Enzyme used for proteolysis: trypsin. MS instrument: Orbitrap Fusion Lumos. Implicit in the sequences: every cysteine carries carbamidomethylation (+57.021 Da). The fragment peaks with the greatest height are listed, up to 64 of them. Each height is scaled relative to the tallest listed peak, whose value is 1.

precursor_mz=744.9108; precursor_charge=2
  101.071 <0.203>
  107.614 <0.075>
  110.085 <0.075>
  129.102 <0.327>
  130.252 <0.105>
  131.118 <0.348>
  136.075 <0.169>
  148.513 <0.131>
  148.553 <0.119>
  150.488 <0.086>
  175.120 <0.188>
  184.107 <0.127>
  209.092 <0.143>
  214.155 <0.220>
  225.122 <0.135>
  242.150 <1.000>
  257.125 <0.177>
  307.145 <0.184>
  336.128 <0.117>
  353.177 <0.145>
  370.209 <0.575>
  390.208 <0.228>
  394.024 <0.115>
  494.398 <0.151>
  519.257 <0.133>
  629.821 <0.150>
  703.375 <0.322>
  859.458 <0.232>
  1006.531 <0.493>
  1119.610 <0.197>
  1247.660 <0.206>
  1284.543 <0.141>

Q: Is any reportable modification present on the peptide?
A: No modifications to list.

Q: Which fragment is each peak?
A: 175.120 y(1); 390.208 y(3); 519.257 y(4); 703.375 y(6); 859.458 y(8); 1006.531 y(9); 1119.610 y(10); 1247.660 y(11); 242.150 b(2); 370.209 b(3); 225.122 b(2)-17; 353.177 b(3)-17; 214.155 a(2); 257.125 int QQ; 101.071 imm Q

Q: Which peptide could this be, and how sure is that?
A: IQQLFGVALESQR
Reliability: 0.99
Not ruled out: none in contention

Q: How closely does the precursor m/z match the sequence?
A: The error is -1.7 ppm, given a calculated m/z of 744.9121.

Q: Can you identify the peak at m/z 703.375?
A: The signal at m/z 703.375 corresponds to y(6), namely the last 6 residues (ALESQR), charge 1+.

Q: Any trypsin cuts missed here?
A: No missed cleavages.

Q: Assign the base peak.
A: The signal at m/z 242.150 corresponds to b(2), namely the first 2 residues (IQ), charge 1+.